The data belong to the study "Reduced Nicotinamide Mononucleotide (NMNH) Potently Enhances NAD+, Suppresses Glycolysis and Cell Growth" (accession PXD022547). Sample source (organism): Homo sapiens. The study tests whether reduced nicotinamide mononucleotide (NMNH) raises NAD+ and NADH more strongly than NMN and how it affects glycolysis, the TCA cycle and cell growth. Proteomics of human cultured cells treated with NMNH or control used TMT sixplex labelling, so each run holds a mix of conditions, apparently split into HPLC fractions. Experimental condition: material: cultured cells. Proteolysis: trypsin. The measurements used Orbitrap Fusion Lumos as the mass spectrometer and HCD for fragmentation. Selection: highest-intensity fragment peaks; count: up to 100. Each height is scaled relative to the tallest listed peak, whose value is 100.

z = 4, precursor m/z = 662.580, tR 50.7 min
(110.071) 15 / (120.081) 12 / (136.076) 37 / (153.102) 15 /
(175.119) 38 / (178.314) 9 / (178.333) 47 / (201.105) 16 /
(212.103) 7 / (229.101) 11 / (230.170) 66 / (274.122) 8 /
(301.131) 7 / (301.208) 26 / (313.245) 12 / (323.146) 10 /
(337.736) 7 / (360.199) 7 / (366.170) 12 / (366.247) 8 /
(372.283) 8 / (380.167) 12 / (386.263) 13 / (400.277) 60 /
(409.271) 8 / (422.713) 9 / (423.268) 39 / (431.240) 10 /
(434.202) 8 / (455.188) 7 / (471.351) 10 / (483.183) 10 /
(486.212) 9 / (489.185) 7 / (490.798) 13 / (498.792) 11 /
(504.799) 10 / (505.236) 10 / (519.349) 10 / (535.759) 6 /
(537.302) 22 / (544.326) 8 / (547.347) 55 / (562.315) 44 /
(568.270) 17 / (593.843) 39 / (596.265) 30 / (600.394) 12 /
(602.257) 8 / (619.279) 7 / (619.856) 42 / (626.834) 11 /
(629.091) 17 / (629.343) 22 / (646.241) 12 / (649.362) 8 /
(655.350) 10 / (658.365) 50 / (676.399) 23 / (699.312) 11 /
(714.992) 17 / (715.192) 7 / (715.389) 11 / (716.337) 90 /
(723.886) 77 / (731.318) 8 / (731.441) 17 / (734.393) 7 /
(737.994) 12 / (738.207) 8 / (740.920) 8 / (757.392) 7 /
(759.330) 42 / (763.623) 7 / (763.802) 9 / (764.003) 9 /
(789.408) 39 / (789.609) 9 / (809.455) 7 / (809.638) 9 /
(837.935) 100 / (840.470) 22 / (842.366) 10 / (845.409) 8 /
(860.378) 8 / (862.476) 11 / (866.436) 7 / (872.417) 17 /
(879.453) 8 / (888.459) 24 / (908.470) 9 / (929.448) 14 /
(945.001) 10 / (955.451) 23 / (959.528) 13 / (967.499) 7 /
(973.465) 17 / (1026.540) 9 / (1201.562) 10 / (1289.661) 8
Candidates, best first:
#1 IC[Carbamidomethyl]ANHYITPMMELK[TMT6plex]PNAGSDR	confident, 99%
PTMs: carbamidomethylation on C2 and a TMT 6/10/11-plex tag on K14 | Bond coverage: 16 of 20 | Protein: Ran-specific GTPase-activating protein (RANBP1, P43487) | Location: 98-118 | Species: Homo sapiens | Order not fixed by the main ion series: A3-H5, G18-D20
Annotated peaks:
| m/z | ion |
|---|---|
| 837.935 | y13^2+ |
| 716.337 | y7 |
| 723.886 | y11^2+ |
| 230.170 | whole tag |
| 658.365 | y10^2+ |
| 759.330 | b6 |
| 593.843 | y9^2+ |
| 789.408 | y12^2+ |
| 175.119 | y1 |
| 136.076 | Imm-Y |
| 596.265 | b5 |
| 888.459 | y14^2+ |
| 955.451 | b8-H2O |
| 537.302 | y8^2+ |
| 731.441 | int MELK[TMT6plex] |
| 568.270 | a5 |
| 973.465 | b8 |
| 872.417 | b7 |
| 201.105 | int PM-CO |
| 110.071 | Imm-H |
| 959.528 | int PMMELK[TMT6plex] |
| 600.394 | int ELK[TMT6plex] |
| 380.167 | b6^2+ |
| 229.101 | int PM |
| 699.312 | y7-NH3 |
| 505.236 | y5 |
| 1201.562 | b10 |
| 323.146 | int ANH |
| 483.183 | int C[Carbamidomethyl]ANH |
| 945.001 | y15^2+ |
| 471.351 | int LK[TMT6plex] |
| 1026.540 | y16^2+ |
| 486.212 | int ANHY |
| 731.318 | b12^2+ |
| 602.257 | y6-NH3 |
| 434.202 | y4 |
| 649.362 | y10-H2O^2+ |
| 879.453 | y14-H2O^2+ |
| 845.409 | y20^3+ |
| 274.122 | b2 |
| 619.279 | y6 |
| 489.185 | int PMME |
| 301.131 | int HY |
| 212.103 | int PN |
| 535.759 | b9^2+ |